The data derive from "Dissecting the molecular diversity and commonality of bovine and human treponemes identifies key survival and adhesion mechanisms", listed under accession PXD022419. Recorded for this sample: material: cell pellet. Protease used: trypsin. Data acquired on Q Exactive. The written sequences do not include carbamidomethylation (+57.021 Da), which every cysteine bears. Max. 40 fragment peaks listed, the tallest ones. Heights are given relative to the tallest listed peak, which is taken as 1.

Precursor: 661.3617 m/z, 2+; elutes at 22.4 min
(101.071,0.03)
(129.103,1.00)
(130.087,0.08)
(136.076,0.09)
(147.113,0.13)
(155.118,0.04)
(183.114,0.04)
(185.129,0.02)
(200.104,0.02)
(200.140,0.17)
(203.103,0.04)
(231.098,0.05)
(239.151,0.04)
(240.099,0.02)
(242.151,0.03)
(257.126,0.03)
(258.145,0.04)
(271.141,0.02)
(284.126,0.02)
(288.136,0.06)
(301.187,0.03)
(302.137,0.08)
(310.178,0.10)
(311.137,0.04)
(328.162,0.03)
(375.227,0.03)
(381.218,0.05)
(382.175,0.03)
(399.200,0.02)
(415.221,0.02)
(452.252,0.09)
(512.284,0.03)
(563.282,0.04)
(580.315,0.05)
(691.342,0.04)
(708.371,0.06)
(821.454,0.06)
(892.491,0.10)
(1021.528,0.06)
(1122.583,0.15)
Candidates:
1. AKTEALQQAAYK 99%
Monoisotopic mass: 1320.7038 Da
Precursor error: +3.8 ppm
Intensity explained: 90%
Bond coverage: 10 of 11
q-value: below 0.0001
Precursor neutral mass: 1320.709 Da
Marked peaks: y1 147.113, y2 310.178, y3 381.218, y4 452.252, y5 580.315, y6 708.371, y7 821.454, y8 892.491, y9 1021.528, y10 1122.583, b2 200.140, b3 301.187, y1-H2O 129.103, y1-NH3 130.087, y5-NH3 563.282, y6-NH3 691.342, b2-NH3 183.114, internal-AL 185.129, internal-QA 200.104, internal-TE-CO 203.103, internal-TE 231.098, internal-LQ 242.151, internal-QQ 257.126, internal-QAA 271.141, internal-TEA-H2O 284.126, internal-TEA 302.137, internal-QQA 328.162, internal-QQAA 399.200, internal-TEAL 415.221, Q immonium 101.071, Y immonium 136.076